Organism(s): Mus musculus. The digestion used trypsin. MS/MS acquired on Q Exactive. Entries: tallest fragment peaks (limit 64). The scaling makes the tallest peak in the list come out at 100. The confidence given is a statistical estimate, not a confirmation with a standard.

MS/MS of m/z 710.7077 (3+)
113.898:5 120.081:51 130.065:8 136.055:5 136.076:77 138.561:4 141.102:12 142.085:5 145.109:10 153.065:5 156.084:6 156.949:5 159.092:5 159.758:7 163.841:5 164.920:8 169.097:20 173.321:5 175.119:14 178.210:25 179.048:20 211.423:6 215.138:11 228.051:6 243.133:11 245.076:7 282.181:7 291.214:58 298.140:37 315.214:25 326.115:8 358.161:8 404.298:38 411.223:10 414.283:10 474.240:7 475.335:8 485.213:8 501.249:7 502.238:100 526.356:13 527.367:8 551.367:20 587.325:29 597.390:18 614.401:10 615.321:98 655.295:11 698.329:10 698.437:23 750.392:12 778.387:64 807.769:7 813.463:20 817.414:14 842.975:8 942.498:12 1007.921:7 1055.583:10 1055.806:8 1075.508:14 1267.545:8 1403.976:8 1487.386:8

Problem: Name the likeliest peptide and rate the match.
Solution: [+144.1021]-GGENIYPAELEDFFLK[+144.1021]
Estimated confidence: secure, 99%

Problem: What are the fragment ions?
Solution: imm. F = 120.081, imm. Y = 136.076, internal PA-CO = 141.102, tag ion = 145.109, internal PA = 169.097, internal EL-CO = 215.138, internal EL = 243.133, internal ED = 245.076, y1 = 291.214, internal PAE = 298.140, internal LED = 358.161, y2 = 404.298, internal PAEL = 411.223, a4 = 474.240, b4-NH3 = 485.213, b4 = 502.238, y3 = 551.367, a5 = 587.325, b5 = 615.321, internal PAELED = 655.295, y4 = 698.437, a6 = 750.392, b6 = 778.387, y5 = 813.463, y6 = 942.498, y7 = 1055.583, b9 = 1075.508

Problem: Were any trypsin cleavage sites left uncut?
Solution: None.

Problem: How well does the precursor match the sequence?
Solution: We calculate m/z 710.7048, so the error is +4.1 ppm.

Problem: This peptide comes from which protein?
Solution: Medium-chain acyl-CoA ligase ACSF2, mitochondrial (Acsf2, Q8VCW8), residues 516 to 531.

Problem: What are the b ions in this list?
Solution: b4, b5, b6 and b9.